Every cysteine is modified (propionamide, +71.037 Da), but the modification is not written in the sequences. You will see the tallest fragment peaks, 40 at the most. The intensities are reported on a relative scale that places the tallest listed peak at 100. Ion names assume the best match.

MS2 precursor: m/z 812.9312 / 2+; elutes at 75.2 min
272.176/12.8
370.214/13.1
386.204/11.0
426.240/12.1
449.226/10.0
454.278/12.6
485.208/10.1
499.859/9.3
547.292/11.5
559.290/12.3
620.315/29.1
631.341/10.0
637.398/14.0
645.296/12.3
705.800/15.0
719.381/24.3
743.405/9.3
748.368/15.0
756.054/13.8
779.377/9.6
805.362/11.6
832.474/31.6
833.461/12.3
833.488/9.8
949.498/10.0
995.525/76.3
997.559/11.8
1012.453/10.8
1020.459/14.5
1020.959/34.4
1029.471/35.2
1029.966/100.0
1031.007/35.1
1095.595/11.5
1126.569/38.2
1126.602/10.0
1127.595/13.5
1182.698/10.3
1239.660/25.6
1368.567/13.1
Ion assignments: 272.18 (y2), 386.20 (b4), 620.32 (y5), 719.38 (y6), 832.47 (y7), 995.53 (y8), 1126.57 (y9), 1239.66 (y10)
Sequences that fit:
1. IASNIMYIVGQYPR 99%
Molecular formula: C74H117N19O20S
Calculated monoisotopic mass: 1623.8443 Da
Mass error: +2.2 ppm
Bond coverage: 7 of 13
Protein's organism: Homo sapiens
Precursor neutral mass: 1623.848 Da
Cleavage: one end was not made by the enzyme
Order not shown by the fragments: I1-N4, G10-Y12, P13-R14

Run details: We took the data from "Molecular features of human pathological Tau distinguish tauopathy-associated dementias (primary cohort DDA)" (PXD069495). The sample was obtained from Homo sapiens. Conditions of this sample: material: cerebral cortex; clinical group: chronic traumatic encephalopathy; extract: sarkosyl-insoluble fraction. Proteins were subjected to digestion with trypsin. Measured on timsTOF Pro.